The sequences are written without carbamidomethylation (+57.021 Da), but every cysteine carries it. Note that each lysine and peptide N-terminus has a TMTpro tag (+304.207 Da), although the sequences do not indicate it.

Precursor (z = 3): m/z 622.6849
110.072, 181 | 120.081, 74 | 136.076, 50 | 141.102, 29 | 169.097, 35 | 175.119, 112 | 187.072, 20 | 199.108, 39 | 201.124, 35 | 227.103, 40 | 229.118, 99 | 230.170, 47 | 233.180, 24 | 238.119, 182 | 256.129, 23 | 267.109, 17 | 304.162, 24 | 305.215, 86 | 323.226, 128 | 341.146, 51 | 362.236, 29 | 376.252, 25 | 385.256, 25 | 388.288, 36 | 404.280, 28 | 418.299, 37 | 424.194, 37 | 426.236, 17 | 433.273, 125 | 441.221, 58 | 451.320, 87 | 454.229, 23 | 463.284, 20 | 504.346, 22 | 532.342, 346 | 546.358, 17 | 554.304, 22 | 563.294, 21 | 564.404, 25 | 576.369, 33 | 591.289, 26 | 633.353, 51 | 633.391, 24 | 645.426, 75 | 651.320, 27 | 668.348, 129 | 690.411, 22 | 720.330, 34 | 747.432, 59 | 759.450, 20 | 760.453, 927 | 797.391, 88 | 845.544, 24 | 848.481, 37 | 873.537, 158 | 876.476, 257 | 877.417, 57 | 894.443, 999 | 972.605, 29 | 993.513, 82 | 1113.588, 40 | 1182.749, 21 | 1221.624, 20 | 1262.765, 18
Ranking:
- GAVLDIVPENIHER 0.99
Modified residues: only the fixed ones
Chemical formula: C76[13C]7H137N21[15N]2O25
Share of listed intensity explained: 72%
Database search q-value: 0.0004
Source protein: Fructose-1,6-bisphosphatase 1 (LOC103055770, A0A9F2R5D5)
Position in protein: 302-315
Organism: Python bivittatus
Peak identities: [(110.072, "Imm-H"), (175.119, "y1"), (199.108, "internal PE-CO"), (201.124, "internal LD-CO"), (227.103, "internal PE"), (229.118, "internal LD"), (267.109, "internal HE"), (304.162, "y2"), (305.215, "whole tag"), (341.146, "internal PEN"), (362.236, "b1"), (424.194, "y3-NH3"), (433.273, "b2"), (441.221, "y3"), (454.229, "internal PENI"), (504.346, "a3"), (532.342, "b3"), (554.304, "y4"), (591.289, "internal PENIH"), (645.426, "b4"), (651.320, "y5-NH3"), (668.348, "y5"), (720.330, "internal PENIHE"), (760.453, "b5"), (797.391, "y6"), (845.544, "a6"), (873.537, "b6"), (877.417, "y7-NH3"), (894.443, "y7"), (972.605, "b7"), (993.513, "y8"), (1221.624, "y10")]

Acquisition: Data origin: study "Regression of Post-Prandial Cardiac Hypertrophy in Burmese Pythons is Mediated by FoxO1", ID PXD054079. The sample comes from Python bivittatus. The sample: material: heart ventricle tissue; mixed: pooled feeding timepoints (TMT multiplex). Protein digestion was performed with trypsin. For these measurements the instrument was Q Exactive HF-X. Peaks come from MaxQuant's processed lists, in which most multiply charged fragments are given as 1+.